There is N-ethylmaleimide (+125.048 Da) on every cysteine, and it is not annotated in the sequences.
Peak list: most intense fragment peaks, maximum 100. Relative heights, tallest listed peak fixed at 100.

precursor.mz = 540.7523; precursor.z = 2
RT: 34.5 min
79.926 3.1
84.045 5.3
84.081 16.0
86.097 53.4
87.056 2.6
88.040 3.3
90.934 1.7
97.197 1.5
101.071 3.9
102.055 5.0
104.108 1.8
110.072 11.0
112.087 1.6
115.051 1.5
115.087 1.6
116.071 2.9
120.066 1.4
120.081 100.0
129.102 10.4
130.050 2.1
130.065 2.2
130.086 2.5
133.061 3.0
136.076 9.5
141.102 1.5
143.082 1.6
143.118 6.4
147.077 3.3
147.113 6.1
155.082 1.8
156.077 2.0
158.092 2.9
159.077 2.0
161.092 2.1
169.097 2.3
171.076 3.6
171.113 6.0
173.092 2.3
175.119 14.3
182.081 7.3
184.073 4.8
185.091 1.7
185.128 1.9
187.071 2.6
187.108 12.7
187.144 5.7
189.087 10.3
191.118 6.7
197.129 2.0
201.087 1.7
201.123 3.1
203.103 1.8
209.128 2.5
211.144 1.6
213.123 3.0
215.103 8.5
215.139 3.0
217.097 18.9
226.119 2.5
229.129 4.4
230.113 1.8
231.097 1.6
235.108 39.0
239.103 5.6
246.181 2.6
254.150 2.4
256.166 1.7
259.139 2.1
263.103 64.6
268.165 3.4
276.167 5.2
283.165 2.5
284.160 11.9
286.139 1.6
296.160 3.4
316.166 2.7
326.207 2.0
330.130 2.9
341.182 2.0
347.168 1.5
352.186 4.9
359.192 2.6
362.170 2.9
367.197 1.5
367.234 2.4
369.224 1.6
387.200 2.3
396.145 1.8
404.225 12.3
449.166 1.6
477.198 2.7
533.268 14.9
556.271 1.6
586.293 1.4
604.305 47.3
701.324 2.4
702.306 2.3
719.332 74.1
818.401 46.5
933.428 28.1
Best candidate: FDVDAEQTR - 99%
Mods: none
Theoretical neutral mass: 1079.4884 Da
Precursor error: +1.6 ppm
Intensity explained: 63%
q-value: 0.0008
From protein: Nuclear anchorage protein 1 (anc-1, Q9N4M4)
Species: Caenorhabditis elegans
Observed mass: 1079.490 Da
Peptide ends: one end was not made by the enzyme
Peak labels: 84.045: immonium E-H2O | 88.040: immonium D | 101.071: immonium Q | 102.055: immonium E | 112.087: immonium R-NH3 | 120.081: immonium F | 158.092: y1-NH3 | 159.077: internal DA-CO | 173.092: internal AE-CO | 175.119: y1 | 187.071: internal DA | 187.108: internal DV-CO | 201.087: internal AE | 215.103: internal DV | 230.113: internal QT | 235.108: a2 | 259.139: y2-NH3 | 263.103: b2 | 276.167: y2 | 286.139: internal VDA | 330.130: internal DVD | 362.170: b3 | 387.200: y3-NH3 | 404.225: y3 | 477.198: b4 | 533.268: y4 | 586.293: y5-H2O | 604.305: y5 | 701.324: y6-H2O | 702.306: y6-NH3 | 719.332: y6 | 818.401: y7 | 933.428: y8

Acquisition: The origin of the sample is Caenorhabditis elegans. The sample: material: whole worms; genotype: wild type; time: day 5 of adulthood; extract: diGly (K-ε-GG) peptide enrichment; treatment: vector RNAi (control). The peptides result from digestion with trypsin. Note that the data were acquired on Q Exactive HF with HCD fragmentation.